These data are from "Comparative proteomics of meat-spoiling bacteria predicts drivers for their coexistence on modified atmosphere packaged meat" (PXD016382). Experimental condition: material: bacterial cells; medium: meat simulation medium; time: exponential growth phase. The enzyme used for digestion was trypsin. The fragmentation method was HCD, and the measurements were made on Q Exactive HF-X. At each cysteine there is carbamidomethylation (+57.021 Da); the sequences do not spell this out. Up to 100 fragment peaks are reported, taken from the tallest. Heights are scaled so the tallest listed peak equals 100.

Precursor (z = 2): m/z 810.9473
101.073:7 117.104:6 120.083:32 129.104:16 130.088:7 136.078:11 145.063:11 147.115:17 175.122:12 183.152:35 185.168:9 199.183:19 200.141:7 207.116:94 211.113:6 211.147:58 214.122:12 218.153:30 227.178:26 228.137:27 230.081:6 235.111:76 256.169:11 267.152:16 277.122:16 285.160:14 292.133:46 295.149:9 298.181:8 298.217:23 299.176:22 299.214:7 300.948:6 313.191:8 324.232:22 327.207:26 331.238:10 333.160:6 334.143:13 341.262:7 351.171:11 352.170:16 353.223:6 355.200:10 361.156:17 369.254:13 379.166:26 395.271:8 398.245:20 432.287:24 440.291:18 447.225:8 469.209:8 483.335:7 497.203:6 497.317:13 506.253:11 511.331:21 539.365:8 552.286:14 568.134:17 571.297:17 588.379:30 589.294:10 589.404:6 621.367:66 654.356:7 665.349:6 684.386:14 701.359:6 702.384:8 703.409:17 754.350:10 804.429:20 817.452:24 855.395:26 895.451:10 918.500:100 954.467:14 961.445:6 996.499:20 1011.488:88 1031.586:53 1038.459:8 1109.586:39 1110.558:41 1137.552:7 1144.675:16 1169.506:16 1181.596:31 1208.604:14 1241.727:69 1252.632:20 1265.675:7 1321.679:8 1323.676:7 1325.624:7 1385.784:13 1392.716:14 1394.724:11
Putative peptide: LLAAAAVGVTSDTFER (99%)
Chemical formula: C71H117N19O24
Precursor mass error: +17.4 ppm
Intensity explained: 29%
Backbone bonds with an ion: 11 of 15
Taxon: Carnobacterium divergens
Precursor neutral mass: 1619.880 Da
Order not fixed by the main ion series: S11-D12, T13-E15
Ion assignments:
- 120.083: F immonium
- 175.122: y(1)
- 199.183: a(2)
- 214.122: internal AAA
- 227.178: b(2)
- 228.137: internal AVG
- 256.169: internal LAA
- 285.160: internal AAAA
- 298.217: b(3)
- 299.176: internal AAVG
- 313.191: internal AAAV
- 327.207: internal LAAA
- 341.262: a(4)
- 369.254: b(4)
- 440.291: b(5)
- 483.335: a(6)
- 506.253: y(9) 2+
- 511.331: b(6)
- 552.286: y(4)
- 754.350: y(6)
- 855.395: y(7)
- 954.467: y(8)
- 1011.488: y(9)
- 1110.558: y(10)
- 1181.596: y(11)
- 1252.632: y(12)
- 1323.676: y(13)
Another precursor seems to contribute: GANDGVLTFEITEEK, charge 2, m/z 811.91; its peaks: y(1) 147.115, y(7) 895.451, y(8) 996.499, y(9) 1109.586, y(11) 1265.675